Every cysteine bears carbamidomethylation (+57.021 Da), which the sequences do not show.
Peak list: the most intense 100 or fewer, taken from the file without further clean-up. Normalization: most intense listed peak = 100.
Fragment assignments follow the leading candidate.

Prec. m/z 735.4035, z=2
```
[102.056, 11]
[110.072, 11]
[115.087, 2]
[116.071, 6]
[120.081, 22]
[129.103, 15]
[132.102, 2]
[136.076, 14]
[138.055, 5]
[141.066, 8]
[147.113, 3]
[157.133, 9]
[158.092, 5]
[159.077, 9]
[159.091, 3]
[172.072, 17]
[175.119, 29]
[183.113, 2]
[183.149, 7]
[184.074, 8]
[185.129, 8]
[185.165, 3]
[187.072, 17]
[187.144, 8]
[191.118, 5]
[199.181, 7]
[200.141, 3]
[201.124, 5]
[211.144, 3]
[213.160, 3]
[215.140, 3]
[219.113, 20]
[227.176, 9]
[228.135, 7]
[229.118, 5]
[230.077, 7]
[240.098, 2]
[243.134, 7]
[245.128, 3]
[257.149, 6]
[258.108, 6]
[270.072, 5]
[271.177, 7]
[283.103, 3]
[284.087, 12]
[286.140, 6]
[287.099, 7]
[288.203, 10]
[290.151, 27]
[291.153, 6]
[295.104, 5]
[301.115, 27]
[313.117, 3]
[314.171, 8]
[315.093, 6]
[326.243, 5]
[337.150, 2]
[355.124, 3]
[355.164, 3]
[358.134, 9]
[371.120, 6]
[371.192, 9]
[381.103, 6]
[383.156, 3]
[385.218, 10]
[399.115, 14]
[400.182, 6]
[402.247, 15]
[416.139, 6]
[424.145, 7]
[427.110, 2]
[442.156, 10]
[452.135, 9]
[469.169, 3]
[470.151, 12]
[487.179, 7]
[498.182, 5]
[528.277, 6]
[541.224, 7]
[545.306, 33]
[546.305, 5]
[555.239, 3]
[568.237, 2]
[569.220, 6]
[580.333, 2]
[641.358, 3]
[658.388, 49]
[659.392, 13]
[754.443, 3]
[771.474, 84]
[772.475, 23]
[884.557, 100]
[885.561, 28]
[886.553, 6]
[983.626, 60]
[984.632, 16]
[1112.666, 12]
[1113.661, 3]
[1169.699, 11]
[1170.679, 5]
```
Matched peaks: 175.119: y1; 288.203: y2; 402.247: y3; 545.306: y4; 658.388: y5; 771.474: y6; 884.557: y7; 983.626: y8; 1112.666: y9; 1169.699: y10; 187.072: b2; 301.115: b3; 358.134: b4; 487.179: b5; 158.092: y1-NH3; 271.177: y2-NH3; 385.218: y3-NH3; 528.277: y4-NH3; 641.358: y5-NH3; 754.443: y6-NH3; 283.103: b3-H2O; 284.087: b3-NH3; 469.169: b5-H2O; 470.151: b5-NH3; 568.237: b6-H2O; 569.220: b6-NH3; 159.077: a2; 172.072: internal-NG; 185.165: internal-VI-CO; 199.181: internal-IL-CO; 200.141: internal-NL-CO; 201.124: internal-EV-CO; 213.160: internal-VI; 227.176: internal-IL; 228.135: internal-NL; 229.118: internal-EV; 230.077: internal-DN; 240.098: internal-E[+14.0157]N-H2O; 257.149: internal-LE[+14.0157]; 258.108: internal-E[+14.0157]N; 286.140: internal-GEV; 287.099: internal-DNG; 326.243: internal-VIL; 371.192: internal-LE[+14.0157]N; 400.182: internal-NGEV; 416.139: internal-DNGE; 102.056: imm. E; 546.305: y4 iso1; 659.392: y5 iso1; 772.475: y6 iso1; 885.561: y7 iso1; 984.632: y8 iso1; 1113.661: y9 iso1
First choice: ADNGEVILLE[+14.0157]NLR [90%]
Modified residues: methylation on E10
Intensity explained: 70%
Cleavages seen: 11 of 12
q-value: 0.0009
Protein: Phosphoglycerate kinase (pgk-1, P38667)
Location: 111-123
Protein's organism: Neurospora crassa
Neutral mass: 1468.792 Da
Residues the ladder does not order: A1-D2

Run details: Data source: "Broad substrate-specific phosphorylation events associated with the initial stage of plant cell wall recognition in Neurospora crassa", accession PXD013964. Sample source (organism): Neurospora crassa. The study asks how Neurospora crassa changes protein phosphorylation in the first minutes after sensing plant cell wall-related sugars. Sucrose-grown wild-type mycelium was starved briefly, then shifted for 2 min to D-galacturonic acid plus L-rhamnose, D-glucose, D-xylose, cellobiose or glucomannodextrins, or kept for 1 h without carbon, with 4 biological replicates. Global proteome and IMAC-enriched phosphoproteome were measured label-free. Experimental condition: strain: FGSC 2489; genotype: wild type; medium: Vogel's salts, pre-grown on 2% sucrose; treatment: D-galacturonic acid + L-rhamnose; dose: 1 mM each; time: 2 minute. Digestion was done with trypsin. The spectra were recorded on Q Exactive.